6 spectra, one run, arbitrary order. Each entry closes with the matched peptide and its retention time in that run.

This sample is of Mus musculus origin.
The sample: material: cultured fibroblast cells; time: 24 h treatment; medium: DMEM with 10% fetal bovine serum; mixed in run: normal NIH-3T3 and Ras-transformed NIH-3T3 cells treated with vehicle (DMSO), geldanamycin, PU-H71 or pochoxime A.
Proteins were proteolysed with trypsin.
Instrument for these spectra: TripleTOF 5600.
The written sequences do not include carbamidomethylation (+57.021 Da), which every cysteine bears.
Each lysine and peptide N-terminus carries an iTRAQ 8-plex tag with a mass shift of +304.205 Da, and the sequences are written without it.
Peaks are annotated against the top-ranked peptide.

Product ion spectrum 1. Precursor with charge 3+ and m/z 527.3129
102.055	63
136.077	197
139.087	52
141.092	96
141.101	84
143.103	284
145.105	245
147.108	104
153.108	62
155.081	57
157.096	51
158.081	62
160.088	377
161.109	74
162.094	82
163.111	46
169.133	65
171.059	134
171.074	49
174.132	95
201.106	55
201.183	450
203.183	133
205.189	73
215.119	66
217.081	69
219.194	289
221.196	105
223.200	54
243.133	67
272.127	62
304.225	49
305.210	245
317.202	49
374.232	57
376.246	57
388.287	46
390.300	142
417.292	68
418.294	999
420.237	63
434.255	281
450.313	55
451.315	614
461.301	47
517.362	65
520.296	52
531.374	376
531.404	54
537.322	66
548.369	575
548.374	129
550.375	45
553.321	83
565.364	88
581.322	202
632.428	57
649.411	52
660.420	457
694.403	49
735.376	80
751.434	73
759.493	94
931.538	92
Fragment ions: E immonium 102.06, whole tag 305.21, a1+ 390.30, b1+ 418.29, y1+ 451.32, b2+ 531.37, y2+ 548.37, a3+ 632.43, y3+ 649.41, b3+ 660.42, b4+ 759.49, b6+ 931.54
Hits:
#1 IIEVGDTPK (0.90)
Eluted at 26.8 min

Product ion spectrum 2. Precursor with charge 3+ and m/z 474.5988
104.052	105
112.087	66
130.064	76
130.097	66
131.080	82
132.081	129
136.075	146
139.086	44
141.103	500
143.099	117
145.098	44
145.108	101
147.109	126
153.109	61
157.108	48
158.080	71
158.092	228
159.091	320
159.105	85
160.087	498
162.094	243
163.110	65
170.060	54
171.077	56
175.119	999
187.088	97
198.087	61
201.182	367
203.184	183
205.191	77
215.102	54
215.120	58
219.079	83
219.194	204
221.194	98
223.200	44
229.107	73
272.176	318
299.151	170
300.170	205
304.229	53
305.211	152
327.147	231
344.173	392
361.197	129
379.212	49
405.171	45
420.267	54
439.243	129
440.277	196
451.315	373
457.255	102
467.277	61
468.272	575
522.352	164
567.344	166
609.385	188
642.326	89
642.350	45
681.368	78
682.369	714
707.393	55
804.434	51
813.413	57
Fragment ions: M immonium 104.05, Y immonium 136.08, whole tag 305.21, a1+ 440.28, y1+ 451.32, b1+ 468.27, y2+ 522.35, b2+ 567.34, y3+ 609.39, b3+ 682.37, b4+ 813.41
Hits:
#1 YVDMSAK (0.99)
Eluted at 21.8 min

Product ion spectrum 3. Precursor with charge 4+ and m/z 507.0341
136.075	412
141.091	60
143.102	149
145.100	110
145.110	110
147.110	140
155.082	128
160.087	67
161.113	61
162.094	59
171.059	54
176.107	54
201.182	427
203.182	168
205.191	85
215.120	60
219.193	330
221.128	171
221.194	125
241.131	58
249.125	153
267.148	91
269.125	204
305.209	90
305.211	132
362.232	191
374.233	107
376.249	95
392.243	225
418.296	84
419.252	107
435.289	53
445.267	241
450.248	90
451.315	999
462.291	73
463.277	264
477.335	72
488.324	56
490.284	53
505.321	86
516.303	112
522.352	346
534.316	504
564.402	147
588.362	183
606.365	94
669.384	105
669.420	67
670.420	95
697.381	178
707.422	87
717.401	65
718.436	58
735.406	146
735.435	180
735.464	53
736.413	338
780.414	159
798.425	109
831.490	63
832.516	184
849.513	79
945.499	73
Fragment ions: Y immonium 136.08, int. PGN 269.13, whole tag 305.21, b1+ 362.23, a2+ 435.29, b2-H2O+ 445.27, y1+ 451.32, b2+ 463.28, b3-H2O+ 516.30, b3+ 534.32, y2+ 564.40, a4+ 669.38, b4+ 697.38, y4-NH3+ 718.44, y4+ 735.46, b5-H2O+ 780.41, b5+ 798.43, y5+ 832.52, b6+ 945.50
Hits:
#1 GTAYTFFTPGNLK (0.99)
Eluted at 38.5 min

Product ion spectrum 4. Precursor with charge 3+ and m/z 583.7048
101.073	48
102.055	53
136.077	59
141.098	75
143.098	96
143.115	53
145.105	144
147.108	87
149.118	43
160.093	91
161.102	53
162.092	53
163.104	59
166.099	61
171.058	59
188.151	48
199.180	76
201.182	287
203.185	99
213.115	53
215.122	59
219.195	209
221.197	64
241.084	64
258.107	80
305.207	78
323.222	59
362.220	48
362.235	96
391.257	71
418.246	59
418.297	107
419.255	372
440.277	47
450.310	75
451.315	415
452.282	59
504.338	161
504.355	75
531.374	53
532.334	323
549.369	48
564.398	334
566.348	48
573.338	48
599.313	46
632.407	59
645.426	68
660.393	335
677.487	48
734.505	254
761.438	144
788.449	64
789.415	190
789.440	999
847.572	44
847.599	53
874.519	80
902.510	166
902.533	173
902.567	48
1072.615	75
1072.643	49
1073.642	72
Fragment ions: E immonium 102.06, int. QE 258.11, b1+ 362.24, a2+ 391.26, b2+ 419.26, y1+ 451.32, a3+ 504.34, b3+ 532.33, y2+ 564.40, a4+ 632.41, b4+ 660.39, y3+ 677.49, y4+ 734.51, b5+ 789.44, y5+ 847.60, b6+ 902.53, b8+ 1072.64
Hits:
#1 GGIQELIGLIK (0.99)
Eluted at 49.2 min

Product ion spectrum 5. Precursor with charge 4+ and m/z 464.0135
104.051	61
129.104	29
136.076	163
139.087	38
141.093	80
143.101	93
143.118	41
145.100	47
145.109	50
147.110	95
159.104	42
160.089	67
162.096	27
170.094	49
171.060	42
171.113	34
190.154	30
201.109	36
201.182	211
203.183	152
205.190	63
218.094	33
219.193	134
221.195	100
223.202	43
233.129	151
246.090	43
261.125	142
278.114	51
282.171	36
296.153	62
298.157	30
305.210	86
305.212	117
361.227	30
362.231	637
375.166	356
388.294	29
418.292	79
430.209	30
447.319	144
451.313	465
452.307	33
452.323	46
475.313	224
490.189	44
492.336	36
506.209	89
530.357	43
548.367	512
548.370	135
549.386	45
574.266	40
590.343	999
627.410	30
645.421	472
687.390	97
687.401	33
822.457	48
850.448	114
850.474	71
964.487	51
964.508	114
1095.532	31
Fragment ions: M immonium 104.05, Y immonium 136.08, int. NM-CO 218.09, int. NM 246.09, int. YN 278.11, whole tag 305.21, b1+ 362.23, int. PYN 375.17, a2+ 447.32, y1+ 451.31, b2+ 475.31, int. DPYN 490.19, y2-H2O+ 530.36, y2+ 548.37, b3+ 590.34, y3-H2O+ 627.41, y3+ 645.42, b4+ 687.40, a5+ 822.46, b5+ 850.45, b6+ 964.51, b7+ 1095.53
Hits:
#1 GLDPYNMLPPK (0.99)
Eluted at 36.7 min

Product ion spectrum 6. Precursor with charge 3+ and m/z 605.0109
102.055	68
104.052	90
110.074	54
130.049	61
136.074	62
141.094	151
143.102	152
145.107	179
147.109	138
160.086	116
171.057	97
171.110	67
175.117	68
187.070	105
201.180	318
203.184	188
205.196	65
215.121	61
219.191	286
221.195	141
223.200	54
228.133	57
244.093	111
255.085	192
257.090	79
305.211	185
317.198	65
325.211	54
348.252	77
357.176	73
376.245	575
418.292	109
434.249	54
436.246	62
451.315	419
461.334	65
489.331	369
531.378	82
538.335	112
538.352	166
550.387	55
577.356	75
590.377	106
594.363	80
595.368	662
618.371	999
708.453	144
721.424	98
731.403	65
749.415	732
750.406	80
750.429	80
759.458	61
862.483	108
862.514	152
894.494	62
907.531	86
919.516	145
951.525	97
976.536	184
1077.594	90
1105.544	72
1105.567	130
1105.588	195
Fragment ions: E immonium 102.06, M immonium 104.05, int. LG 171.11, int. GE 187.07, int. LGG 228.13, int. GGE 244.09, whole tag 305.21, a1+ 348.25, int. LGGE 357.18, b1+ 376.25, y1+ 451.32, a2+ 461.33, b2+ 489.33, y2+ 538.35, y3-H2O+ 577.36, a3+ 590.38, y3+ 595.37, b3+ 618.37, y4+ 708.45, b4-H2O+ 731.40, b4+ 749.42, b5+ 862.48, b6+ 919.52, y7+ 951.53, b7+ 976.54, b8+ 1105.59
Hits:
#1 AIEMLGGELGSK (0.99)
Eluted at 40.6 min